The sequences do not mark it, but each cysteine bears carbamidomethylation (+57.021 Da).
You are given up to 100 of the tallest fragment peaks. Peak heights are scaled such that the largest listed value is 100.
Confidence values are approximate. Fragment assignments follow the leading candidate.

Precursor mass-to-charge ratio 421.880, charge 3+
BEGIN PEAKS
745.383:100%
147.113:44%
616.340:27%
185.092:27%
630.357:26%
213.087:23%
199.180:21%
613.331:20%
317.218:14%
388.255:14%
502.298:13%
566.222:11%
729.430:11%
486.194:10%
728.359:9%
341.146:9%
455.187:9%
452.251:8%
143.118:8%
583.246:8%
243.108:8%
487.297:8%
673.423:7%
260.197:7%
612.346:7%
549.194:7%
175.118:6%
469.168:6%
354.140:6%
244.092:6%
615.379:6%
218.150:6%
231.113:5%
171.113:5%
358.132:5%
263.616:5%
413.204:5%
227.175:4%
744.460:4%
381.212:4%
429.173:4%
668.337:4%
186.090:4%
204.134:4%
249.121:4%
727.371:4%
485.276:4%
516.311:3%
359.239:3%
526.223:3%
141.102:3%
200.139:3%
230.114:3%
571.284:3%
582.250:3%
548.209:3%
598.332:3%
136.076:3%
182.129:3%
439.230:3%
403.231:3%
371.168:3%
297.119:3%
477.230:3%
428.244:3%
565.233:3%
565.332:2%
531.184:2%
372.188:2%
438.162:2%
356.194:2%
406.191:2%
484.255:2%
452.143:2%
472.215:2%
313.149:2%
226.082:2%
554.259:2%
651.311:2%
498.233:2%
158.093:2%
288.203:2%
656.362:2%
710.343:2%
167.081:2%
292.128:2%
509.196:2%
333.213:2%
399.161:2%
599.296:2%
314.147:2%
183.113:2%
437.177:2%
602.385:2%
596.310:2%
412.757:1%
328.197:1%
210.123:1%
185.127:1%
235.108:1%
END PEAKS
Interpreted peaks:
y1+	147.113
y2+	204.134
y5-H2O++	230.114
y4+	406.191
b4+	428.244
y5+	477.230
b6+	656.362
Leading candidate: KGELLDMASDGK [highly likely, 90%]
Modifications: none
Theoretical neutral mass: 1262.6177 Da
Matched intensity: 9%
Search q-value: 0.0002
From protein: Large ribosomal subunit assembly factor BipA (bipA, Q1LLS3)
Taxon: Cupriavidus metallidurans
Stretches of unproven order: K1-L4, L5-D6, S9-D10

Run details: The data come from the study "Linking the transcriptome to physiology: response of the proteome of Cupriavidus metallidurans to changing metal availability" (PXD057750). Species of origin: Cupriavidus metallidurans CH34. Sample details: medium: Tris-buffered mineral salt medium with sodium gluconate. The sample was digested using trypsin. The mass spectrometer used was Orbitrap Exploris 480, with HCD as the fragmentation method.